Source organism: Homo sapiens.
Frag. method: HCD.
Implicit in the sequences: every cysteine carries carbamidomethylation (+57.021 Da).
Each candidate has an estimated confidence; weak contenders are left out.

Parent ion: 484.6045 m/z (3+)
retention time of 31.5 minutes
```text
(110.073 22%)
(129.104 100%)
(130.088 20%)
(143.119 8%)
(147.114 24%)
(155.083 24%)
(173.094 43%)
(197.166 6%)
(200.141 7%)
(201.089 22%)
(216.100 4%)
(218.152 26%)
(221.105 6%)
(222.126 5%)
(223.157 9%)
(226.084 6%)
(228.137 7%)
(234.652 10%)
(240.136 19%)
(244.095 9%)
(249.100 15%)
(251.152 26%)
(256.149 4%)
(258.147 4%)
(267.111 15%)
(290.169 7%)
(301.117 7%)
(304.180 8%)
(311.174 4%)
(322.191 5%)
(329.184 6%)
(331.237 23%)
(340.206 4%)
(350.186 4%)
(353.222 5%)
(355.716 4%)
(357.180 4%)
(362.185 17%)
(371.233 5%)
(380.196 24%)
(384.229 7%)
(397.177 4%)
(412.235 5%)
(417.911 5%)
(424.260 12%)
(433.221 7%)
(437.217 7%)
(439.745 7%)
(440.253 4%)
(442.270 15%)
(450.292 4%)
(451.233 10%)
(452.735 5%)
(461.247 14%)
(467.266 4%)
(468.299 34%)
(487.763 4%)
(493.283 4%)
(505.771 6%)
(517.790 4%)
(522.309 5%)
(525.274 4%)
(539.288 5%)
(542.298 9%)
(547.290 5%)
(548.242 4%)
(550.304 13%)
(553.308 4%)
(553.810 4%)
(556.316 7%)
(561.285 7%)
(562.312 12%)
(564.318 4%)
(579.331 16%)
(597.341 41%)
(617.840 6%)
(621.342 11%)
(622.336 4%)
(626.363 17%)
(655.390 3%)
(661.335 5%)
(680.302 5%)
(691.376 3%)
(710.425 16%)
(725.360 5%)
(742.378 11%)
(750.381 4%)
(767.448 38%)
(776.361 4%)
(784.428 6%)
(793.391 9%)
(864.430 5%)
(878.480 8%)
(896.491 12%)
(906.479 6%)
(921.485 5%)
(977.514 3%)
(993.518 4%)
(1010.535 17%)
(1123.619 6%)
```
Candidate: AQ[Deamidated]KINEGLEHLAK [confident]
Precursor mass error: +9.4 ppm; Taxon: Homo sapiens; Measured neutral mass: 1450.792 Da; Order not shown by the fragments: A1-Q2
Fragment assignments: [(147.11, "y1"), (218.15, "y2"), (331.24, "y3"), (468.30, "y4"), (234.65, "y4²⁺"), (597.34, "y5"), (710.43, "y6"), (355.72, "y6²⁺"), (767.45, "y7"), (384.23, "y7²⁺"), (896.49, "y8"), (1010.54, "y9"), (505.77, "y9²⁺"), (1123.62, "y10"), (562.31, "y10²⁺"), (626.36, "y11²⁺"), (417.91, "y11³⁺"), (201.09, "b2"), (329.18, "b3"), (442.27, "b4"), (556.32, "b5"), (742.38, "b7"), (561.29, "b10²⁺"), (129.10, "y1-H2O"), (130.09, "y1-NH3"), (200.14, "y2-H2O"), (579.33, "y5-H2O"), (290.17, "y5-H2O²⁺"), (878.48, "y8-H2O"), (439.75, "y8-H2O²⁺"), (553.31, "y10-H2O²⁺"), (311.17, "b3-H2O"), (424.26, "b4-H2O"), (539.29, "b5-NH3"), (725.36, "b7-NH3"), (173.09, "a2"), (216.10, "internal NE-CO"), (223.16, "internal HL-CO"), (226.08, "internal NE-H2O"), (228.14, "internal IN"), (244.10, "internal NE"), (249.10, "internal EH-H2O"), (251.15, "internal HL"), (258.15, "internal Q[Deamidated]K"), (267.11, "internal EH"), (301.12, "internal NEG"), (322.19, "internal HLA"), (357.18, "internal INE"), (362.19, "internal LEH-H2O"), (371.23, "internal Q[Deamidated]KI"), (380.20, "internal LEH"), (437.22, "internal GLEH"), (451.23, "internal EHLA"), (493.28, "internal LEHL"), (110.07, "immonium H"), (553.81, "y10-H2O²⁺+i")]